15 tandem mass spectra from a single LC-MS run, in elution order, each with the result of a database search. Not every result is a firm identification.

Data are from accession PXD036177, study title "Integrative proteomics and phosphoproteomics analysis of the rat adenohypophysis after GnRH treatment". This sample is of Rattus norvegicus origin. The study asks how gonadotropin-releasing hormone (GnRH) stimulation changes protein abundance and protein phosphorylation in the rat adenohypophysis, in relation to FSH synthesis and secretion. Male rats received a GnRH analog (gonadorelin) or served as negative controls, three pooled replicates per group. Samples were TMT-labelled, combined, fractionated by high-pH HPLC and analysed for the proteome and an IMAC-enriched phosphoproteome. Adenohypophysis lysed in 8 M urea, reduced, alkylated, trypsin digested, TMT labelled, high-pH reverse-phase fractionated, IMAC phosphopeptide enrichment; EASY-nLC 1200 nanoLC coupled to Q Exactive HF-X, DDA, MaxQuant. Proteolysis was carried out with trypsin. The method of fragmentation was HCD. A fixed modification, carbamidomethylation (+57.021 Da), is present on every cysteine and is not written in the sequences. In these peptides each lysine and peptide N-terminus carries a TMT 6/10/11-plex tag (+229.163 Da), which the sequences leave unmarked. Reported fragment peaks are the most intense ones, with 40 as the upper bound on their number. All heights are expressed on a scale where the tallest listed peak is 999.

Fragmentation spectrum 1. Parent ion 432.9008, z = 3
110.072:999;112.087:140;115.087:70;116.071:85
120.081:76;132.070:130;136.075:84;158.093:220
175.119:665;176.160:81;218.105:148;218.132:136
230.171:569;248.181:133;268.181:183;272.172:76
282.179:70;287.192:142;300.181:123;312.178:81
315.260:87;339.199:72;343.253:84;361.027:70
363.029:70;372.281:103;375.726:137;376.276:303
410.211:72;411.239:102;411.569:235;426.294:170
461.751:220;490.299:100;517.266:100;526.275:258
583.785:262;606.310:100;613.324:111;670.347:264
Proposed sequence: IM(+15.99)HGGMIHR (99%)
Precursor neutral mass: 1295.681 Da
Labelled peaks: H immonium (110.072), R-NH3 immonium (112.087), y1-NH3 (158.093), y1 (175.119), whole tag (230.171), y2 (312.178), a1 (315.260), b1 (343.253), p-CH4SO+++ (411.569), b2-CH4SO (426.294), y5 (613.324), y6 (670.347)

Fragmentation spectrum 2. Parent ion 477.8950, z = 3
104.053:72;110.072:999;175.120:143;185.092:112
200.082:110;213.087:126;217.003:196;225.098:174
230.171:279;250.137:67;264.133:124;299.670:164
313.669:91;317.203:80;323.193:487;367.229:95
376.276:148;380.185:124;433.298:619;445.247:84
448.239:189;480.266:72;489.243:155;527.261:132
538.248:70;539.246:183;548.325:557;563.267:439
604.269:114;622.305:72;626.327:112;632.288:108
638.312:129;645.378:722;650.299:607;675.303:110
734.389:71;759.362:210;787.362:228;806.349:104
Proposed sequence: HCVMADAAGDR (99%)
Precursor neutral mass: 1430.663 Da
Labelled peaks: M immonium (104.053), H immonium (110.072), y1 (175.120), whole tag (230.171), b2++ (264.133), b3++ (313.669), b1 (367.229), y5 (489.243), b2 (527.261), y6 (604.269), b3 (626.327), y7 (675.303), y8 (806.349)

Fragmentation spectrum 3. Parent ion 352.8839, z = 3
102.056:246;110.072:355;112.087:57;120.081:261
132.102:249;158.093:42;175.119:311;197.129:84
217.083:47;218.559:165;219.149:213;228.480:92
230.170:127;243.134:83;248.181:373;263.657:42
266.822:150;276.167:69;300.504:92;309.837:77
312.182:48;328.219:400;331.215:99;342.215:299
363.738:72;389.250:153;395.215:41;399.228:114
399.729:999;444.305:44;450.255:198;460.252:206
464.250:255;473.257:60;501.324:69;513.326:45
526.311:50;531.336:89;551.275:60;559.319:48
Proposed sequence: TLSHTIR (95%)
Precursor neutral mass: 1055.630 Da
Labelled peaks: H immonium (110.072), R-NH3 immonium (112.087), y1-NH3 (158.093), y1 (175.119), whole tag (230.170), y4++ (263.657), b1 (331.215), y3 (389.250), b2 (444.305), b3-H2O (513.326), y4 (526.311), b3 (531.336)

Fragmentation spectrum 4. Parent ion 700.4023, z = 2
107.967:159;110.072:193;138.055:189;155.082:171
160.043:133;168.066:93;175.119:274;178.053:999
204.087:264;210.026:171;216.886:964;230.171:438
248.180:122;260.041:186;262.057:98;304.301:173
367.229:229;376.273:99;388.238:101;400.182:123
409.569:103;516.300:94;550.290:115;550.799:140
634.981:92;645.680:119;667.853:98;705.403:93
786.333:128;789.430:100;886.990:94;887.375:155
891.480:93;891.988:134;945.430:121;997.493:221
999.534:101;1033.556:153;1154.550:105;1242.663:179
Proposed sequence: HQSIEEAK (90%)
Precursor neutral mass: 1398.790 Da
Labelled peaks: H immonium (110.072), whole tag (230.171), b1 (367.229), y1 (376.273), y4 (705.403), y7 (1033.556)

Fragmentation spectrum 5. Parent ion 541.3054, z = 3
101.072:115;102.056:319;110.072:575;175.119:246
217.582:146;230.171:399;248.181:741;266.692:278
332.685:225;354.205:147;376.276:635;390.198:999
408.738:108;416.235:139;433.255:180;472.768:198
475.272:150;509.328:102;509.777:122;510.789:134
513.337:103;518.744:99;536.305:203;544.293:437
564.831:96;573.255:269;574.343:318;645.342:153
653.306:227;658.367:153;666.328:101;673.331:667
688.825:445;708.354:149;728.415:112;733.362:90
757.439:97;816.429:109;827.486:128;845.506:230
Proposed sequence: QLQEHVQQLNR (90%)
Precursor neutral mass: 1620.894 Da
Labelled peaks: Q immonium (101.072), E immonium (102.056), H immonium (110.072), y1 (175.119), whole tag (230.171), y5 (658.367), b4 (728.415), y6 (757.439)

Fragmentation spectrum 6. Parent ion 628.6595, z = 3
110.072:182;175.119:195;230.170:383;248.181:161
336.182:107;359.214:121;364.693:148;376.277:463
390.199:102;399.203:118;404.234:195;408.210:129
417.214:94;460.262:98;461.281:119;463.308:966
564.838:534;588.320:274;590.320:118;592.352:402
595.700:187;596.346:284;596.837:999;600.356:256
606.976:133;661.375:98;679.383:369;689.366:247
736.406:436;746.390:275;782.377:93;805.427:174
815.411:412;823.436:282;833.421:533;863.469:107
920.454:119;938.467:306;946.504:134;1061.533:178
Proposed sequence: SSPSTGSLDSGSESK (99%)
Precursor neutral mass: 1882.957 Da
Labelled peaks: whole tag (230.170), y1 (376.277), b2 (404.234), y2 (463.308), b4 (588.320), y3 (592.352), y4-H2O (661.375), y4 (679.383), b5 (689.366), y5 (736.406), b6 (746.390), y6-H2O (805.427), b7-H2O (815.411), y6 (823.436), b7 (833.421), y7-H2O (920.454), y7 (938.467), b8 (946.504), b9 (1061.533)

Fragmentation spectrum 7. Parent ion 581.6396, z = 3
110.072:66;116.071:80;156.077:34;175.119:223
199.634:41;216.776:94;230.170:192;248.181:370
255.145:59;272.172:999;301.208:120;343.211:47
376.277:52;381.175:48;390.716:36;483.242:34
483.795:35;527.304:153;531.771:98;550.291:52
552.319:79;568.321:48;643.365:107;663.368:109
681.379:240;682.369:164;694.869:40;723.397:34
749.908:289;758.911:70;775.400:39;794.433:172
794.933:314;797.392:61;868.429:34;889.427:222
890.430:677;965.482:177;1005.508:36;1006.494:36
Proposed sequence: APEPGPPADGGPGAPAR (95%)
Precursor neutral mass: 1741.897 Da
Labelled peaks: y1 (175.119), whole tag (230.170), b1 (301.208), y3 (343.211), internal PEPG (381.175), y11++ (483.242), b3 (527.304), y12++ (531.771), y6 (568.321), b5-H2O (663.368), b5 (681.379), y8 (682.369), y9 (797.392), y10 (868.429), y11 (965.482)

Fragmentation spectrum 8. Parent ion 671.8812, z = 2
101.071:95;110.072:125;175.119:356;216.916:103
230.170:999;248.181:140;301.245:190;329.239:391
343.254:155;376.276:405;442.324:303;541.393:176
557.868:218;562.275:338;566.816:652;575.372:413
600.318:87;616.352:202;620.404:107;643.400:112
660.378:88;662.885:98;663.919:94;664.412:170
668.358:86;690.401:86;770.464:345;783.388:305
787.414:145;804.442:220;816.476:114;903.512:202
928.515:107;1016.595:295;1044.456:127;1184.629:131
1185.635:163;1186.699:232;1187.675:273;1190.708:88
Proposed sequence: LEISPSPSQR (60%)
Precursor neutral mass: 1341.748 Da
Labelled peaks: Q immonium (101.071), y1 (175.119), whole tag (230.170), b1 (343.254), p-H2O++ (662.885)

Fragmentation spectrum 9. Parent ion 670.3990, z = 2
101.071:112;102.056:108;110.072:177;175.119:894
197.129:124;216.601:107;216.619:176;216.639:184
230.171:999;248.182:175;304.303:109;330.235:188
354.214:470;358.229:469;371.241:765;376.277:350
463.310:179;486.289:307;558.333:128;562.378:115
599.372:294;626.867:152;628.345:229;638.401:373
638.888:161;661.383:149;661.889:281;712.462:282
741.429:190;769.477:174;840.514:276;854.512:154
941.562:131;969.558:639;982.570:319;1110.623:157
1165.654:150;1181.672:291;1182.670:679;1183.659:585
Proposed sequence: QQLLGAEPVR (99%)
Precursor neutral mass: 1338.783 Da
Labelled peaks: Q immonium (101.071), E immonium (102.056), y1 (175.119), internal PV (197.129), whole tag (230.171), a1 (330.235), y3-NH3 (354.214), b1 (358.229), y3 (371.241), b2 (486.289), b3 (599.372), y6 (628.345), p-NH3++ (661.889), b4 (712.462), y7 (741.429), b5 (769.477), b6 (840.514), y8 (854.512), a7 (941.562), b7 (969.558), y9 (982.570)

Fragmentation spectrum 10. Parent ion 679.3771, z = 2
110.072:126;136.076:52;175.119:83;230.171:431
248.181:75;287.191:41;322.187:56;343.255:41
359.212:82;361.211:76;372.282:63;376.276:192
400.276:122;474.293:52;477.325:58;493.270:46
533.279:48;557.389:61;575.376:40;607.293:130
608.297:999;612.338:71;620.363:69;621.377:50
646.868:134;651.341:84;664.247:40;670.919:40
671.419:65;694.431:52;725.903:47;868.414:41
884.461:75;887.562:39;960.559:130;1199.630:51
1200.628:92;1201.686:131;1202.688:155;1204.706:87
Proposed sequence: MIYEESK (85%)
Precursor neutral mass: 1356.740 Da
Labelled peaks: Y immonium (136.076), whole tag (230.171), b1 (361.211), y1 (376.276), b2 (474.293), y5 (884.461)

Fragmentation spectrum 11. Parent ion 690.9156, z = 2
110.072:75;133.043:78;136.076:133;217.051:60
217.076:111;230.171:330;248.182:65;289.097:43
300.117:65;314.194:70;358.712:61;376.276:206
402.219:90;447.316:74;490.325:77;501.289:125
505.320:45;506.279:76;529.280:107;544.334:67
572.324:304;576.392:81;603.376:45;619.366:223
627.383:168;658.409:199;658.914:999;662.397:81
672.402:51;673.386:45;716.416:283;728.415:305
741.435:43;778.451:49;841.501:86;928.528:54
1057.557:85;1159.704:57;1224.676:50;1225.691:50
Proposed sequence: M(+15.99)ILSDTVK (90%)
Precursor neutral mass: 1379.817 Da
Labelled peaks: whole tag (230.171), y1 (376.276), y3 (576.392), b3 (603.376), p-CH4SO++ (658.914), b4-H2O (672.402), b5-CH4SO (741.435), y5 (778.451)

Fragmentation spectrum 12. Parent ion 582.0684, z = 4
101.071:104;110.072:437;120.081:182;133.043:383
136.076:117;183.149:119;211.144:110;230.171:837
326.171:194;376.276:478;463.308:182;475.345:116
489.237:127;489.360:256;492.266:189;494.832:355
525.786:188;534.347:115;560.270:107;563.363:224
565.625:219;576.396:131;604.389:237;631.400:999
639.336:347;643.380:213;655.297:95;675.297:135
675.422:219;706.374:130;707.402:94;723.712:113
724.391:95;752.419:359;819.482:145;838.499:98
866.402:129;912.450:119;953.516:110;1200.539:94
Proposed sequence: FDFLCQCHKPASK (99%)
Precursor neutral mass: 2324.244 Da
Labelled peaks: Q immonium (101.071), H immonium (110.072), F immonium (120.081), C(cam) immonium (133.043), whole tag (230.171), y1 (376.276), y2 (463.308), b2 (492.266), y5++ (494.832), y3 (534.347), y6++ (563.363), b9+++ (565.625), y4 (631.400), b3 (639.336), y7++ (643.380), y8++ (707.402), b4 (752.419), b5 (912.450), b7 (1200.539)

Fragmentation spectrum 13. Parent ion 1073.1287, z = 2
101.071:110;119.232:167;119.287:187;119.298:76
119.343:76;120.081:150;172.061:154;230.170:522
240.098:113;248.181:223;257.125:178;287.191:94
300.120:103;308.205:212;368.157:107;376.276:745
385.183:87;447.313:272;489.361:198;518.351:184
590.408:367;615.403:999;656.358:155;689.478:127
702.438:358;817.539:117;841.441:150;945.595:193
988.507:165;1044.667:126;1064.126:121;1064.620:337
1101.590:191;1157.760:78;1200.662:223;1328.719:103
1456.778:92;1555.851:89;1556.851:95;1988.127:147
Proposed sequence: GPSGQGQFLVQQVTLK (99%)
Precursor neutral mass: 2144.243 Da
Labelled peaks: Q immonium (101.071), F immonium (120.081), whole tag (230.170), internal QQ (257.125), b1 (287.191), y1 (376.276), y2 (489.361), y3 (590.408), b5 (656.358), y4 (689.478), y5 (817.539), b7 (841.441), y6 (945.595), b8 (988.507), y7 (1044.667), p-H2O++ (1064.126), p-NH3++ (1064.620), b9 (1101.590), y8 (1157.760), b10 (1200.662), b11 (1328.719), b12 (1456.778), b13 (1555.851), b13 isotope (1556.851)

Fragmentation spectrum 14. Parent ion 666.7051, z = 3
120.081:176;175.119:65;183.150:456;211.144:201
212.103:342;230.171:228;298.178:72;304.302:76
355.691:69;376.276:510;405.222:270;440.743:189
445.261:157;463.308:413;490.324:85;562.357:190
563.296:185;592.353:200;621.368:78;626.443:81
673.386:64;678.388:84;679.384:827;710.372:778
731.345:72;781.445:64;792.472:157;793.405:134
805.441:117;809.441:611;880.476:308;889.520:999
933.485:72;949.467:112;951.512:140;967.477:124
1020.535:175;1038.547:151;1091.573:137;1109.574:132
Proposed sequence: GFEFVAASAPISESK (99%)
Precursor neutral mass: 1997.093 Da
Labelled peaks: F immonium (120.081), internal PI-CO (183.150), internal PI (211.144), whole tag (230.171), internal PIS (298.178), y1 (376.276), y6++ (445.261), y2 (463.308), b3 (563.296), y3 (592.353), y4 (679.384), b4 (710.372), a5 (781.445), y5 (792.472), b5 (809.441), b6 (880.476), y6 (889.520), b7 (951.512), b8-H2O (1020.535), b8 (1038.547), b9-H2O (1091.573), b9 (1109.574)
Likely co-fragmented peptide: FIMGDSSVQDQWK (3+), giving b2 (490.324), y2 (562.357), b3 (621.368), b4 (678.388), y4 (805.441), b7 (967.477)

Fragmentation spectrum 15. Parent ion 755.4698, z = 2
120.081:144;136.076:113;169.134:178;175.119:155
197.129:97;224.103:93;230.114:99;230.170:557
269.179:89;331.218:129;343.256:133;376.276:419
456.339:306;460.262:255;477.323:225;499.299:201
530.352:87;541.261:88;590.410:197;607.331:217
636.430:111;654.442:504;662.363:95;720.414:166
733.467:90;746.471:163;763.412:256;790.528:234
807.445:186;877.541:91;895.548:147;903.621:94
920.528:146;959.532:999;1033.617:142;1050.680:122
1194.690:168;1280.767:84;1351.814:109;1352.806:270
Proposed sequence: TEFLSLLTK (99%)
Precursor neutral mass: 1508.925 Da
Labelled peaks: F immonium (120.081), whole tag (230.170), b1 (331.218), y1 (376.276), b2 (460.262), y2 (477.323), y3 (590.410), b3 (607.331), b4 (720.414), p-H2O++ (746.471), y5 (790.528), b5 (807.445), y6 (903.621), b6 (920.528), b7 (1033.617), y7 (1050.680)